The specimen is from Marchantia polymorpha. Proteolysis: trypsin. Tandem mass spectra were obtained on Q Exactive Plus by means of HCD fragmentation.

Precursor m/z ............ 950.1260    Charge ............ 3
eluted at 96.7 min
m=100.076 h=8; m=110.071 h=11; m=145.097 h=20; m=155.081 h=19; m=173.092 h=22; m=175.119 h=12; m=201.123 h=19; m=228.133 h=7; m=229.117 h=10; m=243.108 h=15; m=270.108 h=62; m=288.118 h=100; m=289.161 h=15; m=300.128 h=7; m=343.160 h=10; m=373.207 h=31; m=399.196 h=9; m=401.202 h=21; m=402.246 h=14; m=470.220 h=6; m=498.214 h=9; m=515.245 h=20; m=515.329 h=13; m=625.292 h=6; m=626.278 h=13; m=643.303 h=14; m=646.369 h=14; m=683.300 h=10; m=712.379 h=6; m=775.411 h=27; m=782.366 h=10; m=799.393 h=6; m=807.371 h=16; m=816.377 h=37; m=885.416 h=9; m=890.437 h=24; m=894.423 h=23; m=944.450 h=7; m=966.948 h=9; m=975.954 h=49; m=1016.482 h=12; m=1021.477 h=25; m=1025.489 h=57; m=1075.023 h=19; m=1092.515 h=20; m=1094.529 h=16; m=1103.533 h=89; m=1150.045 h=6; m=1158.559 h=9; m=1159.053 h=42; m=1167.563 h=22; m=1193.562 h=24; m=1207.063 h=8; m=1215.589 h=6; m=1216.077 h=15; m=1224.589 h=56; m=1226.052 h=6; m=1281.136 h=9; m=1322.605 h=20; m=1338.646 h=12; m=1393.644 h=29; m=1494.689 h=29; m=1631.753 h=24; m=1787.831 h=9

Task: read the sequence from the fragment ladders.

At charge 3+, a precursor m/z of 950.1260 gives a neutral mass of 2847.356 Da.

Starting from water plus a proton (19.018), the y series reads from the C-terminus:
y1 175.119: +156.101 = R
y2 289.161: +114.042 = N
y3 402.246: +113.085 = L/I
y4 515.329: +113.083 = L/I
y5 646.369: +131.040 = M
y6 775.411: +129.042 = E
y7 890.437: +115.026 = D
y8 1021.477: +131.040 = M
y9 1092.515: +71.038 = A
y10 1193.562: +101.047 = T
y11 1322.605: +129.043 = E
y12 1393.644: +71.039 = A
y13 1494.689: +101.045 = T
y14 1631.753: +137.064 = H
y16 1787.831: +156.078 = possibly G + V (order not shown)
From the last y ion up to MH+: 1060.53 = unidentified residues

b ladder (N-terminus first), start = proton (1.007):
b2 173.092: +172.085 = possibly A + T (order not shown)
b3 288.118: +115.026 = D
b4 401.202: +113.084 = L/I
b5 515.245: +114.043 = N
b6 643.303: +128.058 = Q
b(n) 799.393: +156.090 = possibly R, or G + V (order not shown)

Across the two ladders, b 799.393 to the complement of y 1787.831: 262.15 = possibly V + Y (order not shown)

Partial sequence: <172.085>DLNQ<156.090><262.15><156.078>HTAETAMDEMLLNR. L is written for L/I.

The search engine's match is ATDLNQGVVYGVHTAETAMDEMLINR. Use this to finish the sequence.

Gap 172.085 -> AT (172.085)
Gap 156.090 -> GV (156.090)
Gap 262.15 -> VY (262.132)
Gap 156.078 -> GV (156.090)
Calculated mass 2847.353 Da; observed 2847.356 Da.

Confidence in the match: 99%
Peaks accounted for: 288.118 is b3; 1103.533 is y20++; 270.108 is b3-H2O; 1025.489 is y18++; 1224.589 is y22++; 975.954 is y17++; 1159.053 is y21-NH3++; 816.377 is y14++; 373.207 is a4; 1393.644 is y12; 1494.689 is y13; 775.411 is y6; 1021.477 is y8; 1193.562 is y10; 890.437 is y7; 1631.753 is y14; 894.423 is y16++; 173.092 is b2; 1167.563 is y21++; 401.202 is b4; 1322.605 is y11; 1092.515 is y9; 515.245 is b5; 145.097 is a2; 201.123 is int DL-CO; 155.081 is b2-H2O; 1075.023 is y19++; 1094.529 is y20-H2O++; 807.371 is y14-H2O++; 289.161 is y2; 243.108 is int NQ; 1216.077 is y22-NH3++; 646.369 is y5; 643.303 is b6; 402.246 is y3; 626.278 is b6-NH3; 515.329 is y4; 1338.646 is y24++; 1016.482 is y18-H2O++; 175.119 is y1; 110.071 is Imm-H; 343.160 is int DLN; 229.117 is int DL; 683.300 is b7-NH3; 782.366 is b8-NH3; 498.214 is b5-NH3; 966.948 is y17-H2O++; 1281.136 is y23++; 1158.559 is y21-H2O++; 885.416 is y16-H2O++; 1787.831 is y16; 399.196 is int NQGV; 300.128 is int NQG; 944.450 is parent-NH3+++; 228.133 is int LN; 1215.589 is y22-H2O++; 799.393 is b8; 625.292 is b6-H2O